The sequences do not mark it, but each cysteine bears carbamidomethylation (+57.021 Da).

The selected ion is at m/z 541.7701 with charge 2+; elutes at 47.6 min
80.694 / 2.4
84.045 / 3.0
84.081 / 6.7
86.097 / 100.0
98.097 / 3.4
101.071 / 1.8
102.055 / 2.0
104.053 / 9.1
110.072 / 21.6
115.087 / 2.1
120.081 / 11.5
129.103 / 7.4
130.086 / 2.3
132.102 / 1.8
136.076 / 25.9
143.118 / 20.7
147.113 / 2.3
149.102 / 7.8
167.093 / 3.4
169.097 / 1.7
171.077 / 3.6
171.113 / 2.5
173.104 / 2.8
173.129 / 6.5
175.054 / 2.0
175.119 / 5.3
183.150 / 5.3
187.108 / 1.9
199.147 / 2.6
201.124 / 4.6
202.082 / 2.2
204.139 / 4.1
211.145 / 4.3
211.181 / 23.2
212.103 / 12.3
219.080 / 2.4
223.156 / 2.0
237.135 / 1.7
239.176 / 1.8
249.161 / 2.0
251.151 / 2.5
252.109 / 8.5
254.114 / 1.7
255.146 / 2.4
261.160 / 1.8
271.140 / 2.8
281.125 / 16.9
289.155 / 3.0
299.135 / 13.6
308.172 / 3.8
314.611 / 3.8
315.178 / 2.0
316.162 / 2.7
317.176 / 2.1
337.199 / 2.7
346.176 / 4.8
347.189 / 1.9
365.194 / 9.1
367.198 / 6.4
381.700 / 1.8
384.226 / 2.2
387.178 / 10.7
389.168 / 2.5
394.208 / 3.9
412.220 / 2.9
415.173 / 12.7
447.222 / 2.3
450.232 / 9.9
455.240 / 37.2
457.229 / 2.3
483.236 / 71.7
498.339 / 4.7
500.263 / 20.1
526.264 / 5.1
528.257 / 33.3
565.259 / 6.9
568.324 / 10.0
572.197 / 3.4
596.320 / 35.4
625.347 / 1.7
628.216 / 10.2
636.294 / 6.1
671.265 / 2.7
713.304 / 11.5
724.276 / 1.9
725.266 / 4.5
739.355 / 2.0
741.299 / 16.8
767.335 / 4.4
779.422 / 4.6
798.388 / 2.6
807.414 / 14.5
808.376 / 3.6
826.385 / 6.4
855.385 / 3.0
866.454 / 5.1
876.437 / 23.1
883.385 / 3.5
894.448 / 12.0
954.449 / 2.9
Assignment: CSEHNIPLL [70%]; alternatively anything else [30%]
Labelled peaks: immonium L/I (86.097), immonium H (110.072), b6+ (741.299), a6+ (713.304), b5+ (628.216), b5++ (314.611), immonium E-H2O (84.045), immonium E (102.055), b6-NH3+ (724.276), y1+ (132.102)
Looks chimeric with: DMGMHVAIMADSTSR (3+, m/z 541.24): y1+ (175.119), y4+ (450.232), y5+ (565.259), b5+ (572.197), y6+ (636.294), b6+ (671.265), y7+ (767.335), b8+ (855.385)

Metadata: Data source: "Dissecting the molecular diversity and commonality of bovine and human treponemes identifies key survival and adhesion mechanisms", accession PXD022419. Conditions of this sample: organism: Treponema phagedenis; material: cell pellet. The proteins underwent trypsin digestion. The instrument was Q Exactive.